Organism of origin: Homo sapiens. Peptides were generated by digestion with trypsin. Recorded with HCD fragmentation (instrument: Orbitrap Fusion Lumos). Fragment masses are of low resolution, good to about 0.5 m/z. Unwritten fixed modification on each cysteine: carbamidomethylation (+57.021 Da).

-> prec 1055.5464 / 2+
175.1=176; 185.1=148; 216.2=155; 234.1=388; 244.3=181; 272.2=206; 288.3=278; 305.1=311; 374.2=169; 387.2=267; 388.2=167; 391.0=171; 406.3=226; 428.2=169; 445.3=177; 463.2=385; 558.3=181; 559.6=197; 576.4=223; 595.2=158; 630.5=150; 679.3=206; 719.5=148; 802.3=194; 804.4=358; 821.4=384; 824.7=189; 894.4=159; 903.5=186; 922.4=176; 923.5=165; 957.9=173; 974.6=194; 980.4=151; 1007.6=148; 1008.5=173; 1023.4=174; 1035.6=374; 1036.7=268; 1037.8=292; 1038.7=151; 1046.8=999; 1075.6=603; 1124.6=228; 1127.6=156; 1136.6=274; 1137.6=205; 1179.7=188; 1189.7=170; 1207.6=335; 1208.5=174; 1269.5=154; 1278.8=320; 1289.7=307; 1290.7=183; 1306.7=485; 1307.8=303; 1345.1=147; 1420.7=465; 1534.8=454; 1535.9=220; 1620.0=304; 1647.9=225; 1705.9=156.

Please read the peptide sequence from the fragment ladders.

At charge 2+, a precursor m/z of 1055.5464 gives a neutral mass of 2109.078 Da.

The y series goes from the C-terminus, and its starting value is water plus a proton (19.018):
y2 234.1: +215.1 = a gap that fits K/Q + S, or N + T (order open)
y3 305.1: +71.0 = A
y4 406.3: +101.2 = T
y5 463.2: +56.9 = G
y6 576.4: +113.2 = L/I
y8 804.4: +228.0 = a gap that fits D + L/I, or E + V, or M + P, or N + N (order open)
y9 903.5: +99.1 = V
y10 974.6: +71.1 = A
y11 1075.6: +101.0 = T
y13 1289.7: +214.1 = a gap that fits D + V, or L/I + T (order open)
Spacing between the final y ion and MH+: 820.4 = a stretch of undetermined residues

From the N-terminus, the b series, with one proton (1.007) as its origin:
b 185.1: +184.1 = a gap that fits A + L/I, or P + S (order open)
b 272.2: +87.1 = S
b 387.2: +115.0 = D
b 821.4: +434.2 = a stretch of undetermined residues
b 922.4: +101.0 = T
b 1035.6: +113.2 = L/I
b 1136.6: +101.0 = T
b 1207.6: +71.0 = A
b 1306.7: +99.1 = V
b 1420.7: +114.0 = N
b 1534.8: +114.1 = N
b 1647.9: +113.1 = L/I

That gives (184.1 Da)SD(434.2 Da)TLTAVNNLGTA(215.1 Da); these steps do not settle the rest. L stands for leucine or isoleucine, which have the same mass.

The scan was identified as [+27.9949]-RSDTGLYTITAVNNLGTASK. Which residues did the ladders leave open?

Gap 184.1 -> [+27.9949]-R (184.096)
Gap 434.2 -> TGLY (434.217)
Gap 215.1 -> SK (215.127)
The whole peptide comes to 2109.070 Da, against 2109.078 measured.

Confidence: fairly confident
Peak assignments: 185.1 (b1) | 216.2 (y2-H2O) | 234.1 (y2) | 244.3 (a2) | 272.2 (b2) | 305.1 (y3) | 387.2 (b3) | 406.3 (y4) | 445.3 (y5-H2O) | 463.2 (y5) | 558.3 (y6-H2O) | 576.4 (y6) | 804.4 (y8) | 821.4 (b7) | 824.7 (b15++) | 894.4 (a8) | 903.5 (y9) | 922.4 (b8) | 974.6 (y10) | 1007.6 (a9) | 1035.6 (b9) | 1036.7 (b9 iso1) | 1046.8 (precursor-H2O++) | 1075.6 (y11) | 1136.6 (b10) | 1137.6 (b10 iso1) | 1207.6 (b11) | 1208.5 (b11 iso1) | 1289.7 (y13) | 1290.7 (y13 iso1) | 1306.7 (b12) | 1307.8 (b12 iso1) | 1420.7 (b13) | 1534.8 (b14) | 1535.9 (b14 iso1) | 1647.9 (b15) | 1705.9 (y17-H2O)